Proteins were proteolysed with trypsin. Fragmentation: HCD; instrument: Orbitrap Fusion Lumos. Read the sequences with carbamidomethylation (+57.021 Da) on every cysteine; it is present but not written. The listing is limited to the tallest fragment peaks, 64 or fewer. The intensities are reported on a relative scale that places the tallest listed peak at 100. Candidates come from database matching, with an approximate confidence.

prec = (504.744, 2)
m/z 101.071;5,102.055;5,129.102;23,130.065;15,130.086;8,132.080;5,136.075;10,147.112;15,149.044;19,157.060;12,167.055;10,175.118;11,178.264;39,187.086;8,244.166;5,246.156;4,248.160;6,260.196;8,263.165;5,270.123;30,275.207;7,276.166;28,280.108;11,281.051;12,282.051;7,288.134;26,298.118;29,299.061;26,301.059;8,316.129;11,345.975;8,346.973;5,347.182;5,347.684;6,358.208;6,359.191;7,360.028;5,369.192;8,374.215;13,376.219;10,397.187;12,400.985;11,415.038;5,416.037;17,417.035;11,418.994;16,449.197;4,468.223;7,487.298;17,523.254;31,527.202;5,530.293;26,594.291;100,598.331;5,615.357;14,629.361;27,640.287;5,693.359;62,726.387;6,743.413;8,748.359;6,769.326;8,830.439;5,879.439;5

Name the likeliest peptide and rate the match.
EWVAM[Oxidation]QTK
ID confidence: 99%
Also possible: nothing close

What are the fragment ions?
101.07: immonium Q
102.06: a1
129.10: y1-H2O
130.09: y1-NH3
147.11: y1
248.16: y2
288.13: a2
298.12: b2-H2O
316.13: b2
347.18: y6++
358.21: y3-H2O
359.19: y3-NH3
376.22: y3
397.19: b3-H2O
468.22: b4-H2O
523.25: y4
530.29: y5-CH4SO
594.29: y5
629.36: y6-CH4SO
693.36: y6
879.44: y7

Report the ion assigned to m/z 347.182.
The peak at m/z 347.182 is assigned to y6++, which represents the last 6 residues (VAMQTK), charge 2+.

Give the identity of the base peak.
The ion y5 accounts for m/z 594.291: the last 5 residues (AMQTK), charge 1+.